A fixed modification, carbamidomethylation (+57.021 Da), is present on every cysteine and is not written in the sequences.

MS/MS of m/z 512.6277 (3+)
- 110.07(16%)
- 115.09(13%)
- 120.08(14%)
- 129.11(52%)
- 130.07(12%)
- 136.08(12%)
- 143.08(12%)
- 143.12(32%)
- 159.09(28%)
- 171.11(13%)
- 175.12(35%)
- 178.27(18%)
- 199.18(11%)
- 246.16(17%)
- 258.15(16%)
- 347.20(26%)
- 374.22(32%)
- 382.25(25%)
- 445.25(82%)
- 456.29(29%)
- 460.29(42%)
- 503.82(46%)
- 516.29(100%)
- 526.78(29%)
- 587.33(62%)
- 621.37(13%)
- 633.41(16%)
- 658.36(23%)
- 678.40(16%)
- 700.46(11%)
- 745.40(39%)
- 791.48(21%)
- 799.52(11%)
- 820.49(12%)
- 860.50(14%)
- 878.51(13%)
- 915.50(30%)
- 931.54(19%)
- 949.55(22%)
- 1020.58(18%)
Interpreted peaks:
| m/z | ion |
|---|---|
| 175.12 | y1+ |
| 246.16 | y2+ |
| 374.22 | y3+ |
| 445.25 | y4+ |
| 516.29 | y5+ |
| 587.33 | y6+ |
| 658.36 | y7+ |
| 745.40 | y8+ |
| 915.50 | y10+ |
| 526.78 | y11++ |
| 258.15 | b3+ |
| 621.37 | b6+ |
| 678.40 | b7+ |
| 791.48 | b8+ |
| 878.51 | b9+ |
| 949.55 | b10+ |
| 1020.58 | b11+ |
| 860.50 | b9-H2O+ |
| 931.54 | b10-H2O+ |
| 115.09 | internal AA-CO |
| 143.08 | internal AA |
| 143.12 | internal GL-CO |
| 171.11 | internal GL |
| 110.07 | imm H |
Top hit: SGLLLHGISAAAAQAR
ID confidence: very strong, 99%
Other candidates: none
Mods: none; Monoisotopic mass: 1534.8580 Da; Intensity explained: 65%; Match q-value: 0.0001; Taxon: Rhizobium etli; Precursor neutral mass: 1534.861 Da; Order not shown by the fragments: S1-L3

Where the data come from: Organism(s): Rhizobium etli CFN 42. Sample conditions: strain: CFN42; material: free-living cells; setting: free-living culture; time: 6 h growth; medium: minimal medium with ammonium chloride and succinate. Protease: trypsin. Instrument used: LTQ. Fragmentation used: HCD.